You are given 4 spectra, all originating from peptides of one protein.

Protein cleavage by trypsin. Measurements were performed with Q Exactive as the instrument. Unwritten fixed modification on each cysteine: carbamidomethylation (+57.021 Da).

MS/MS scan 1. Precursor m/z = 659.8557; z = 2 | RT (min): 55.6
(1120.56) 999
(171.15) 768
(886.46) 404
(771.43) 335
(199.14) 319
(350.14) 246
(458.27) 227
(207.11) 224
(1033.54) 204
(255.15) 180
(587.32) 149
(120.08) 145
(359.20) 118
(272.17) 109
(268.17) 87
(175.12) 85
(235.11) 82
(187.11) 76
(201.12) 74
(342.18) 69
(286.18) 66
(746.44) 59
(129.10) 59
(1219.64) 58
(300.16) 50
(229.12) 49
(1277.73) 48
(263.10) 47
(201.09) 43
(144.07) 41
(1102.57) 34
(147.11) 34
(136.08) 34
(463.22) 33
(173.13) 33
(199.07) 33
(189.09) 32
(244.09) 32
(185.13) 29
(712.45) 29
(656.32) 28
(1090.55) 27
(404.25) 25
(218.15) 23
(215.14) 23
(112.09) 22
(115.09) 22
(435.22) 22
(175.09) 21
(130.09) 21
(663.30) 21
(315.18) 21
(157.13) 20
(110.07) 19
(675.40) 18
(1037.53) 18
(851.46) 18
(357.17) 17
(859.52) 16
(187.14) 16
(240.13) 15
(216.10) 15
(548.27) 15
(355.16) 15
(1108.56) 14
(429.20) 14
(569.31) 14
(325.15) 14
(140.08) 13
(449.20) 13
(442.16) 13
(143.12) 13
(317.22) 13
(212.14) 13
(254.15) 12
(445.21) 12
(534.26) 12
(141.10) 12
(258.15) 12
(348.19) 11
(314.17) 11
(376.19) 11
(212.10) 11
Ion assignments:
y1: 175.12
y2: 272.17
y3: 359.20
y4: 458.27
y5: 587.32
y7: 771.43
y8: 886.46
y9: 1033.54
y10: 1120.56
y11: 1219.64
b2: 199.14
b3: 286.18
b5: 548.27
y2-NH3: 255.15
y3-NH3: 342.18
y5-H2O: 569.31
y8-NH3++: 435.22
y10-H2O: 1102.57
b3-H2O: 268.17
a2: 171.15
int(IA-CO): 157.13
int(IA): 185.13
int(VS): 187.11
int(AE): 201.09
int(DI-CO): 201.12
int(SF-CO): 207.11
int(DI): 229.12
int(SF): 235.11
int(FD): 263.10
int(DIA): 300.16
int(IAE): 314.17
int(SFD): 350.14
int(FDI): 376.19
int(DIAE): 429.20
int(VSFD): 449.20
int(SFDI): 463.22
R-NH3 immonium: 112.09
F immonium: 120.08
Call: VVSFDIAEVSPR
Estimated confidence: 0.99
Not ruled out: -

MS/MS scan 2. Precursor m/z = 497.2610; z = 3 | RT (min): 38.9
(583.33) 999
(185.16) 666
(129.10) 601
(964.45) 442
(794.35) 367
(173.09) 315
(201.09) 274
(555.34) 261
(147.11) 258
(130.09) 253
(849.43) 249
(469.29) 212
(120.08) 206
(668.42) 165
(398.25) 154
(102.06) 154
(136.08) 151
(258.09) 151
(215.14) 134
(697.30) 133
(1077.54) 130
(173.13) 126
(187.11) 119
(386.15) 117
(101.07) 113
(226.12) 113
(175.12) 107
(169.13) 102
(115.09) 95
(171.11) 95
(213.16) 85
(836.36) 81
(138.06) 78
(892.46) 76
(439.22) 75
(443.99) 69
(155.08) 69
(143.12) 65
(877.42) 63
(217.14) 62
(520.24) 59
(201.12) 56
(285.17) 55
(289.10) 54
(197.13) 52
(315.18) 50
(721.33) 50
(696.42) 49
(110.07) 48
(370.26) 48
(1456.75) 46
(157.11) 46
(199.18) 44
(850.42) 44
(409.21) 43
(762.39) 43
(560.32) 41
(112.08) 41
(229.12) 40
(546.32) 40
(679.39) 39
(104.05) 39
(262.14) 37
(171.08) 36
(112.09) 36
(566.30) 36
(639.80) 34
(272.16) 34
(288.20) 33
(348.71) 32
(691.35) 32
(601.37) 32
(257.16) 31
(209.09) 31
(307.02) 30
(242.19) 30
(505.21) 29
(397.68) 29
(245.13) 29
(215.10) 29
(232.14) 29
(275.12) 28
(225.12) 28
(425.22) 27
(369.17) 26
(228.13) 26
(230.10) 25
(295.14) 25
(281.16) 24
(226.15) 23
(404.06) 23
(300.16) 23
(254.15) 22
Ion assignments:
y1: 147.11
y2: 262.14
y3: 409.21
y5: 697.30
y6: 794.35
y6++: 397.68
b2: 285.17
b3: 398.25
b4: 469.29
b5: 583.33
b6: 696.42
b6++: 348.71
y1-H2O: 129.10
y1-NH3: 130.09
y4-NH3: 520.24
b5-NH3: 566.30
b6-NH3: 679.39
a3: 370.26
a5: 555.34
a6: 668.42
int(PCQ): 386.15
Q immonium: 101.07
R-NH3 immonium: 112.09
F immonium: 120.08
Call: RQLANLPCQFDK
Estimated confidence: 0.99
Not ruled out: -

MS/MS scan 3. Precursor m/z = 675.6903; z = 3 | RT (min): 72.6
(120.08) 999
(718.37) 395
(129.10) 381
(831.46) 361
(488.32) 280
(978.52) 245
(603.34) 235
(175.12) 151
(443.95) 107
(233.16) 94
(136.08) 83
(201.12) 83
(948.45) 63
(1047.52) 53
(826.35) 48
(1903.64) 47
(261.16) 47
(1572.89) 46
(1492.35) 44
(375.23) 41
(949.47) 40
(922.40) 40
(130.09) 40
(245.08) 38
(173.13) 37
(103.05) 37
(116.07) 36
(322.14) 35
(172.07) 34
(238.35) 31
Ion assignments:
y1: 175.12
y3: 375.23
y4: 488.32
y5: 603.34
y6: 718.37
y7: 831.46
y8: 978.52
b8: 948.45
b9: 1047.52
int(GN): 172.07
int(LS-CO): 173.13
int(LS): 201.12
int(LF-CO): 233.16
int(LF): 261.16
F immonium: 120.08
Call: LKLFDCGNVFIDDLSLR
Estimated confidence: 0.98
Not ruled out: -

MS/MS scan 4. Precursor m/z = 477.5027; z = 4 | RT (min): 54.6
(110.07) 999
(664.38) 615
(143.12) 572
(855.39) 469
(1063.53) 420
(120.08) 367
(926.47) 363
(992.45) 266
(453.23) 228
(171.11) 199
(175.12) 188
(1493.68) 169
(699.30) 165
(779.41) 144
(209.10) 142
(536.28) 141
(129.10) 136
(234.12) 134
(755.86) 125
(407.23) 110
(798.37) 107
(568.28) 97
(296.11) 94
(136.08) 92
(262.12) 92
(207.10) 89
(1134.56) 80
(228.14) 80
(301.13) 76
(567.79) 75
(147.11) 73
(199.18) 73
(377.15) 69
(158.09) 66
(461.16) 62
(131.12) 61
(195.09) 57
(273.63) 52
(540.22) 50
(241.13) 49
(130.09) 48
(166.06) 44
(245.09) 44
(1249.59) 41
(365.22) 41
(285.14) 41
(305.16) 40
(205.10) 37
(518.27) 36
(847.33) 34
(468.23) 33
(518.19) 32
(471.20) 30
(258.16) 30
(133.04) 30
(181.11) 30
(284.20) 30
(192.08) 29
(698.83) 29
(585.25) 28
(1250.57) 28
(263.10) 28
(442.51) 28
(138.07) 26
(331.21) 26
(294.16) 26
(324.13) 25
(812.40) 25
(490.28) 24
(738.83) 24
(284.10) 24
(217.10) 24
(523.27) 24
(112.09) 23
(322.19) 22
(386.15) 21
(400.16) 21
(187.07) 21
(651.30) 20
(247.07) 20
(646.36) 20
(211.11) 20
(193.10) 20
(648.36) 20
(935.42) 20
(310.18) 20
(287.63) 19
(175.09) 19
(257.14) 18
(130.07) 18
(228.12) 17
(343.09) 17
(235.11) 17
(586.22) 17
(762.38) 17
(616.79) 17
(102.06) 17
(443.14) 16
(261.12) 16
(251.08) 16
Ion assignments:
y1: 147.11
y2: 310.18
y3: 407.23
y5: 664.38
y6: 779.41
y7: 926.47
y8: 1063.53
y9: 1134.56
y9++: 567.79
y10: 1249.59
y11++: 698.83
y12++: 755.86
y13++: 812.40
b2: 171.11
b3: 284.20
y1-H2O: 129.10
y1-NH3: 130.09
y5-H2O: 646.36
y6-NH3: 762.38
y8-H2O++: 523.27
y10-NH3++: 616.79
y12-NH3: 1493.68
a2: 143.12
int(AH-CO): 181.11
int(DA): 187.07
int(AH): 209.10
int(IN): 228.14
int(NF-CO): 234.12
int(FD-CO): 235.11
int(HF-CO): 257.14
int(TR): 258.16
int(PY): 261.12
int(NF): 262.12
int(FD): 263.10
int(HF): 285.14
int(DAH): 324.13
int(NFD): 377.15
int(HFD): 400.16
int(FDAH): 471.20
int(TRPY): 518.27
H immonium: 110.07
R-NH3 immonium: 112.09
F immonium: 120.08
Y immonium: 136.08
Call: IGIINFDAHFDTRPYK
Estimated confidence: 0.99
Not ruled out: -
Apparently also in the isolation window: ICYHGVMDMFR (3+, m/z 476.88): y1 175.12, y2 322.19, y3 453.23, y5 699.30, y7 855.39, y8 992.45

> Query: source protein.
Formimidoylglutamase (hutG, A0AAE6M9M9, Treponema phagedenis).

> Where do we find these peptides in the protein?
RQLANLPCQFDK (80-91), LKLFDCGNVFIDDLSLR (93-109), IGIINFDAHFDTRPYK (160-175), VVSFDIAEVSPR (297-308).

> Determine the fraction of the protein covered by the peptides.
Residue count: 57 covered of 334 total (17%).